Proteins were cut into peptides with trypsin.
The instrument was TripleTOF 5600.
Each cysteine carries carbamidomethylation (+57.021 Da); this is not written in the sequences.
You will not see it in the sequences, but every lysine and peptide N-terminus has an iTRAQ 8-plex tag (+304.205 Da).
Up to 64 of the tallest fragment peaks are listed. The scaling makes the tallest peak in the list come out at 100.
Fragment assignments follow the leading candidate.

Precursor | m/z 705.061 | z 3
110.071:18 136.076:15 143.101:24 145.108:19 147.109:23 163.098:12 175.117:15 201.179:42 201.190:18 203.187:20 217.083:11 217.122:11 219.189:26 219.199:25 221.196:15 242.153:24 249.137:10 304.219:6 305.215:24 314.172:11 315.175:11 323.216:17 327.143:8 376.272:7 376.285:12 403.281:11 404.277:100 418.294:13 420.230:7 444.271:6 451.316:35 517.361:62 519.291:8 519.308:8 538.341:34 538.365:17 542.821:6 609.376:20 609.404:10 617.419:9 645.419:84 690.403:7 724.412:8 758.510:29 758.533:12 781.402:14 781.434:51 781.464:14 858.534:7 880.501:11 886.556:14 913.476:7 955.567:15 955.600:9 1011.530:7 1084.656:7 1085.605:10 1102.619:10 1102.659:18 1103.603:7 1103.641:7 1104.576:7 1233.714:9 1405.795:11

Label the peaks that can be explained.
451.316 y1, 538.341 y2, 609.376 y3, 724.412 y4, 781.434 y5, 880.501 y6, 1011.530 y7, 404.277 b1, 517.361 b2, 645.419 b3, 758.510 b4, 886.556 b5, 1102.659 b7, 955.600 b6-18, 1085.605 b7-17, 376.285 a1, 617.419 a3, 217.083 internal SE

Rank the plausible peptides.
VIQLQSEMVGN[Deamidated]ASK
Confidence: 0.99
Lower-ranked matches: none in contention